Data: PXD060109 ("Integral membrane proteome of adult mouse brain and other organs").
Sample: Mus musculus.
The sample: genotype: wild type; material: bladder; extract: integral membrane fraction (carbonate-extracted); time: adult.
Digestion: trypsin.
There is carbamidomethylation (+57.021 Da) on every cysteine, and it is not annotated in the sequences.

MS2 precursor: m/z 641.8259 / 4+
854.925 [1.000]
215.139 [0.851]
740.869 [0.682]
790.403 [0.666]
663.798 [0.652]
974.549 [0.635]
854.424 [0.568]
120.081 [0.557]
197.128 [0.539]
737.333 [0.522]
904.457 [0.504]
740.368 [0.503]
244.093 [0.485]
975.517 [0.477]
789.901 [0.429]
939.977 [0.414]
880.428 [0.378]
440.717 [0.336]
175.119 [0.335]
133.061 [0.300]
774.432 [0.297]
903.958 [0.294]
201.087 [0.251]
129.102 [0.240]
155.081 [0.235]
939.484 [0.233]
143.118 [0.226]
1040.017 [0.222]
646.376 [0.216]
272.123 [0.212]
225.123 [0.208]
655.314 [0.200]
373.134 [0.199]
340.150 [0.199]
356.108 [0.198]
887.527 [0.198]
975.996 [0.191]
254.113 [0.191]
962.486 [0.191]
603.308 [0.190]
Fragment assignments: 120.081 F immonium; 129.102 y_1-H2O; 254.113 b_3-NH3; 272.123 int AAE; 646.376 y_5; 663.798 b_13-H2O(2+); 737.333 b_14-H2O(2+); 774.432 y_6; 962.486 y_16(2+); 974.549 y_8
Plausible peptides:
#1 QAAAEAVSERDTDFVSLQEELKK - 0.60
Precursor neutral mass: 2563.274 Da